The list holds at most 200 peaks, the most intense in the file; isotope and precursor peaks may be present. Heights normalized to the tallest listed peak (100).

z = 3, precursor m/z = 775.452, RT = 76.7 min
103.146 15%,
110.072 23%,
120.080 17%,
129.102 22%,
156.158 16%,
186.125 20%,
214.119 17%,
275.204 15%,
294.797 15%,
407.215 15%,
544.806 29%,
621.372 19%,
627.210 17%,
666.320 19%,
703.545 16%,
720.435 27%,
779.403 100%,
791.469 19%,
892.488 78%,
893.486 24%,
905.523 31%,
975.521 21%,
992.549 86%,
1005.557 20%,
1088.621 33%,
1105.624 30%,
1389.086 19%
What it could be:
- NVVHSEIIITLLSNAVAQFKK - 99%
Molecular formula: C106H178N28O30
Theoretical neutral mass: 2323.3264 Da
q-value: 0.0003
From protein: Trafficking protein particle complex subunit 11 (TRAPPC11, Q7Z392)
Position in protein: 425-445
Protein's organism: Homo sapiens
Neutral mass: 2323.334 Da
Order not fixed by the main ion series: N1-V2, V3-E6, T10-L11, A17-F19
Ions assigned: y2 (275.204) | y5 (621.372) | y6 (720.435) | y7 (791.469) | y8 (905.523) | y9 (992.549) | y10 (1105.624) | b2 (214.119) | b6 (666.320) | b7 (779.403) | b8 (892.488) | b9 (1005.557) | y1-18 (129.102) | y9-17 (975.521) | b10-18 (1088.621) | b10-18^2 (544.806) | a2 (186.125) | Imm-H (110.072) | Imm-F (120.080) | b8 iso1 (893.486)

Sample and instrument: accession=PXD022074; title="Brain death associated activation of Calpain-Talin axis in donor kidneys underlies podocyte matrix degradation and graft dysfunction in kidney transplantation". The specimen is from Homo sapiens. Conditions of this sample: run type: fraction series; material: kidney cortex biopsy, pooled; fraction: gel slice 06. Digestion protease: trypsin. Mass spectrometer used: Q Exactive HF.